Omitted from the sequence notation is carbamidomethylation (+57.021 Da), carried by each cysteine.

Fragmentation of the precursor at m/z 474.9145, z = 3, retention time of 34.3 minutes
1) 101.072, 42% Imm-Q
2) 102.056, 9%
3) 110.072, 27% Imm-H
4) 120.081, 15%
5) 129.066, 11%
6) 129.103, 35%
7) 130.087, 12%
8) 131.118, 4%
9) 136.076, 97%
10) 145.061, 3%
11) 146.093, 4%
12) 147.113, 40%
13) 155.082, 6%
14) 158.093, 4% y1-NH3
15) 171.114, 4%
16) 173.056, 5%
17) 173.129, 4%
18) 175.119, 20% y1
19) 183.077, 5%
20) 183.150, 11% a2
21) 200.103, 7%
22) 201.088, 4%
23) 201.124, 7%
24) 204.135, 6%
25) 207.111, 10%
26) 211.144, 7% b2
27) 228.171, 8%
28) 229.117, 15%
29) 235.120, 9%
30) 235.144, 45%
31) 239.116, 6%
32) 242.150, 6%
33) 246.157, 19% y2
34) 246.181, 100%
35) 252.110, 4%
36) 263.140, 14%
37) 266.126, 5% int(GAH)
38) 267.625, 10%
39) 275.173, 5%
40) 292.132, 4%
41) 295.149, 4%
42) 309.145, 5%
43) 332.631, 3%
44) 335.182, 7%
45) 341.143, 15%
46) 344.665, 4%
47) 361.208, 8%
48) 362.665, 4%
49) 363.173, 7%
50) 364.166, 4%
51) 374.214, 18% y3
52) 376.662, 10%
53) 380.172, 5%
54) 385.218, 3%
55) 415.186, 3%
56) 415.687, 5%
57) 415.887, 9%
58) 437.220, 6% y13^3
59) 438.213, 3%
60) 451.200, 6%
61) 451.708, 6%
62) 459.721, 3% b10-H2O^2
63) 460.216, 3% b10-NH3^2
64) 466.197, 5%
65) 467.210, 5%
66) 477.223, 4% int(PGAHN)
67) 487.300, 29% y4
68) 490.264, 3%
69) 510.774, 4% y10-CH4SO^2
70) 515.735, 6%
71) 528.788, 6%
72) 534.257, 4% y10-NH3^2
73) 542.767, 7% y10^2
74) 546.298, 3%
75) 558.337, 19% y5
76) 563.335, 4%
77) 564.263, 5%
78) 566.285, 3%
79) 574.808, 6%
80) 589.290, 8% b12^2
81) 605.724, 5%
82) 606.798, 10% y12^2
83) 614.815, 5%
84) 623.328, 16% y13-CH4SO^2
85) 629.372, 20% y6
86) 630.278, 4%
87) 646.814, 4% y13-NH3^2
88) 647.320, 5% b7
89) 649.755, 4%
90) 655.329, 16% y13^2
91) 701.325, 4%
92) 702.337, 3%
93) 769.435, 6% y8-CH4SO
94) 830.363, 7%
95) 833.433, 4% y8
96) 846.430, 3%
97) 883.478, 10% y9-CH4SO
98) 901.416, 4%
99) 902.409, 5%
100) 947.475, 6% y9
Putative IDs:
  LPGAHNGM(ox)AALQAR (prob. 0.99)
Modified residues: oxidation on M8 | Monoisotopic mass: 1421.7198 Da | Error: +1.3 ppm | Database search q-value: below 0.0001 | Measured neutral mass: 1421.722 Da

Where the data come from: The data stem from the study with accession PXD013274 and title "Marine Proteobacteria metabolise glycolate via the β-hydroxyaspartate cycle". Source organism: Paracoccus denitrificans PD1222. The sample: strain: PD1222; material: cells; time: mid-exponential phase; extract: SDS lysate, tryptic peptides (SP3). Enzyme used for proteolysis: trypsin. Measured on Q Exactive.